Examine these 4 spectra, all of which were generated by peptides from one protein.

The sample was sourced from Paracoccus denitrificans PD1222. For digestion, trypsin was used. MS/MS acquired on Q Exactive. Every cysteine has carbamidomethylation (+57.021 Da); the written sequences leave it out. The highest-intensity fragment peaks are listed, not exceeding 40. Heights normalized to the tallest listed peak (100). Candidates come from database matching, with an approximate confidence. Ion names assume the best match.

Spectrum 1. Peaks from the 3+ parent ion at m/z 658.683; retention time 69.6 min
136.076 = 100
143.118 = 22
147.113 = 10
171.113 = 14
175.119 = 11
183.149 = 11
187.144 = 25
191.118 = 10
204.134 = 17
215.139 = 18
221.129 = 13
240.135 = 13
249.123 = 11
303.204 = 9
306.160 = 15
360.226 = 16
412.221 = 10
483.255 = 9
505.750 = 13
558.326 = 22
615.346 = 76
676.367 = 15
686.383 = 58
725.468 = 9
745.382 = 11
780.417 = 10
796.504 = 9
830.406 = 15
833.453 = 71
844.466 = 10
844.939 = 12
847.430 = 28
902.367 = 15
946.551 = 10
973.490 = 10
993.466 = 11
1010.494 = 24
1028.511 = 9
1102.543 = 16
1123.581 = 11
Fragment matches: 147.11 = y1, 204.13 = y2, 303.20 = y3, 360.23 = y4, 558.33 = y6, 615.35 = y7, 686.38 = y8, 833.45 = y9, 1028.51 = b9, 676.37 = b6-H2O, 847.43 = b8-H2O, 1010.49 = b9-H2O, 505.75 = b9-H2O²⁺, 1123.58 = b10-H2O, 143.12 = internal IG-CO, 171.11 = internal IG, 412.22 = internal PTGVG, 136.08 = immonium Y
Call: EPEKPIGNYLFAGPTGVGK
Probability: 0.99

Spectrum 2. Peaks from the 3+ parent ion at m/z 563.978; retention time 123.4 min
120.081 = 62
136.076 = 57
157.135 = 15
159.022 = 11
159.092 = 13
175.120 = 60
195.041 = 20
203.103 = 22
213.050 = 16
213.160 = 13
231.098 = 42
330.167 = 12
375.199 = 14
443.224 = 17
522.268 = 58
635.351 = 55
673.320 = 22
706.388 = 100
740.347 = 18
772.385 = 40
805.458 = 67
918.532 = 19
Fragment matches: 175.12 = y1, 375.20 = y3, 522.27 = y4, 635.35 = y5, 706.39 = y6, 805.46 = y7, 231.10 = b2, 330.17 = b3, 673.32 = b7, 772.39 = b8, 203.10 = a2, 213.16 = internal VL, 120.08 = immonium F
Call: TEVTGANVLVAIFAER
Probability: 0.99

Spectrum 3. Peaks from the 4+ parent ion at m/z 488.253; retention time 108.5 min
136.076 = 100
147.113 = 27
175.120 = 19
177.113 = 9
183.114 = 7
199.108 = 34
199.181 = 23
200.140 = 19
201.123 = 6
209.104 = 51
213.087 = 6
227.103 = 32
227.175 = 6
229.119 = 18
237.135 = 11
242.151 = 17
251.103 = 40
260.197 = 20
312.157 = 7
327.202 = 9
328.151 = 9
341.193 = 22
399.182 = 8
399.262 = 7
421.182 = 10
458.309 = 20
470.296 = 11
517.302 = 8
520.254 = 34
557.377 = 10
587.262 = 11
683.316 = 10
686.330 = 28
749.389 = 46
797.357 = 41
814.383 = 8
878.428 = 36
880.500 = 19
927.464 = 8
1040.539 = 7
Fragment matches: 147.11 = y1, 341.19 = y3, 587.26 = y5, 686.33 = y6, 814.38 = y7, 927.46 = y8, 1040.54 = y9, 209.10 = b2, 421.18 = b4, 520.25 = b5, 683.32 = b6, 797.36 = b7, 399.18 = b7²⁺, 199.18 = internal IL-CO, 213.09 = internal PD, 227.18 = internal IL, 242.15 = internal LQ, 312.16 = internal PDV, 136.08 = immonium Y
Call: AHPDVYNILLQVMDHGK
Probability: 0.99

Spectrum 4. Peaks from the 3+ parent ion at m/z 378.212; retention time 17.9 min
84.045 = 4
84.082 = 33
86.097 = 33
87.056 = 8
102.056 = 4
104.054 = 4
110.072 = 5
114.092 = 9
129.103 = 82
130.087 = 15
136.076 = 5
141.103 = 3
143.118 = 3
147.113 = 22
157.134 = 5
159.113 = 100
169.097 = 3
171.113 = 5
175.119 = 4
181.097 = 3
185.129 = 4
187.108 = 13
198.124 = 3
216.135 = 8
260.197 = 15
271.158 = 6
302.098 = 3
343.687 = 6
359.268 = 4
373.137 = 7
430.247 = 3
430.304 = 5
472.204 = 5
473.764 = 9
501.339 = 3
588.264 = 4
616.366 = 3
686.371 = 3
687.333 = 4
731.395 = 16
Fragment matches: 147.11 = y1, 260.20 = y2, 359.27 = y3, 430.30 = y4, 501.34 = y5, 616.37 = y6, 731.40 = y7, 430.25 = y8²⁺, 473.76 = y9²⁺, 187.11 = b2, 129.10 = y1-H2O, 130.09 = y1-NH3, 169.10 = b2-H2O, 159.11 = a2, 143.12 = internal AV-CO, 171.11 = internal AV, 198.12 = internal SK-H2O, 216.14 = internal SK, 302.10 = internal DDA, 373.14 = internal DDAA, 84.08 = immonium K-NH3, 86.10 = immonium L/I
Call: SVSKDDAAVLK
Probability: 0.99

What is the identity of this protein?
ATP-dependent Clp protease, ATP-binding subunit clpA (Pden_3812, A1B8N4).

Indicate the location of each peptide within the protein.
TEVTGANVLVAIFAER (103-118), SVSKDDAAVLK (449-459), EPEKPIGNYLFAGPTGVGK (492-510), AHPDVYNILLQVMDHGK (578-594).

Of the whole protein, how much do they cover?
Coverage 8% (63/772 residues).